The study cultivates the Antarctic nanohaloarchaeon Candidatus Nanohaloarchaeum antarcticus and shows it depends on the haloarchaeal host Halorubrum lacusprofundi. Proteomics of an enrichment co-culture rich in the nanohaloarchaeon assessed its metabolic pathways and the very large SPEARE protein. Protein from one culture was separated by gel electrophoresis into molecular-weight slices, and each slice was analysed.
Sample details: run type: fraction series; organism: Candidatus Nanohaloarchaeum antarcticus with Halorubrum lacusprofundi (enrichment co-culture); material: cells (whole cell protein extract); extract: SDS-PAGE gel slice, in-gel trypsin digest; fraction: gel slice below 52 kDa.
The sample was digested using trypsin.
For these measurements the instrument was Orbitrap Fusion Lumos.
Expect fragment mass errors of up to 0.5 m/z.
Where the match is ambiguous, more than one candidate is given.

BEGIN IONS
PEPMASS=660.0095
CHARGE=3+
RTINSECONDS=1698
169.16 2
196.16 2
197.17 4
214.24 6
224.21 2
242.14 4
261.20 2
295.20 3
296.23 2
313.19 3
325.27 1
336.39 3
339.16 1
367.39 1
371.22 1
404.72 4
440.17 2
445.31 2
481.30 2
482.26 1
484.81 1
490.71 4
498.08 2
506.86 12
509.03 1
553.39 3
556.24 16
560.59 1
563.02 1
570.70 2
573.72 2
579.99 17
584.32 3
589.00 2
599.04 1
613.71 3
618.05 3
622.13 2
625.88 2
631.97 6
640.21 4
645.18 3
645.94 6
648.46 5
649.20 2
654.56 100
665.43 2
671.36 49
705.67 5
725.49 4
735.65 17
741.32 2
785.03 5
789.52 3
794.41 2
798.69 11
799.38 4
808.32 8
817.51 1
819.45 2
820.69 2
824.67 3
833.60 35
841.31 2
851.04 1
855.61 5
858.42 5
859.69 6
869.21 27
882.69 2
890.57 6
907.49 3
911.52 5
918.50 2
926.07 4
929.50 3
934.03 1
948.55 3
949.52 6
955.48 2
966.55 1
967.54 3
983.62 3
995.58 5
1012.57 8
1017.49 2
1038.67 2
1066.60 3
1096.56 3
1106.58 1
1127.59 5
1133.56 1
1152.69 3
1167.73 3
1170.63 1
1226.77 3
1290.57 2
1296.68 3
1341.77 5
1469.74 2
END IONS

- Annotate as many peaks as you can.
  445.31	y4
671.36	y6 +PE
808.32	y7 +H
404.72	y7(2+)
1012.57	y9 +GF
506.86	y9(2+)
1127.59	y10 +D
1226.77	y11 +V
1341.77	y12 +D
1469.74	y13 +K
735.65	y13(2+)
785.03	y14(2+) +V
833.60	y15(2+) +P
869.21	y16(2+) +A
579.99	y16(3+)
242.14	b2 +QI
966.55	b9
1170.63	b11 +GF
654.56	b12(2+) +H
295.20	b3-H2O
948.55	b9-H2O
949.52	b9-NH3
1152.69	b11-H2O
556.24	y15(3+) or y5-H2O

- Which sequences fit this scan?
  1. QIAPVKDVDGFHPENVGR (prob. 0.99)

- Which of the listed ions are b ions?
  b2, b9, b11 and b12.

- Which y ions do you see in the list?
  y4, y6, y7, y9, y10, y11, y12, y13, y14, y15 and y16.

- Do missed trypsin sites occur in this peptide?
  After K6; 1 in total.